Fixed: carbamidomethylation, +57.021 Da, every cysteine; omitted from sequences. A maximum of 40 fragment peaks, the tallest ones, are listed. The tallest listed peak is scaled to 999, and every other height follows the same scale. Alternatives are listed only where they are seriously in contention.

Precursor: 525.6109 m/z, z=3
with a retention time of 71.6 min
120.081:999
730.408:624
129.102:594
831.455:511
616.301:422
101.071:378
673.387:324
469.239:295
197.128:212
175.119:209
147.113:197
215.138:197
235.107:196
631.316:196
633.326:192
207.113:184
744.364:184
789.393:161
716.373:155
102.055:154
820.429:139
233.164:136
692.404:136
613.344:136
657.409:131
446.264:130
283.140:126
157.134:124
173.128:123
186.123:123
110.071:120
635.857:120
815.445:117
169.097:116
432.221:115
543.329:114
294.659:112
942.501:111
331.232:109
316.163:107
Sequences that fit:
1. DGKPAFQTGGGLDALK: near certain, 99%
Elemental formula: C69H111N19O23
Calculated monoisotopic mass: 1573.8100 Da
Precursor mass error: +0.5 ppm
Neutral mass: 1573.811 Da
Order taken from the database: D1-A5, G10-L12, A14-L15
Labelled peaks:
120.081:999 imm(F)
730.408:624 y8
129.102:594 y1-H2O
831.455:511 y9
616.301:422 b6
101.071:378 imm(Q)
673.387:324 y7
469.239:295 b5
197.128:212 ?
175.119:209 ?
147.113:197 y1
215.138:197 ?
235.107:196 ?
631.316:196 ?
633.326:192 ?
207.113:184 ?
744.364:184 b7
789.393:161 ?
716.373:155 a7
102.055:154 ?
820.429:139 ?
233.164:136 ?
692.404:136 ?
613.344:136 ?
657.409:131 ?
446.264:130 y4
283.140:126 b3-H2O
157.134:124 ?
173.128:123 ?
186.123:123 internal GK
110.071:120 ?
635.857:120 ?
815.445:117 ?
169.097:116 internal PA
432.221:115 ?
543.329:114 ?
294.659:112 ?
942.501:111 ?
331.232:109 y3
316.163:107 internal PAF

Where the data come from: enzyme=trypsin. Which instrument and fragmentation? Orbitrap Exploris 480 and HCD.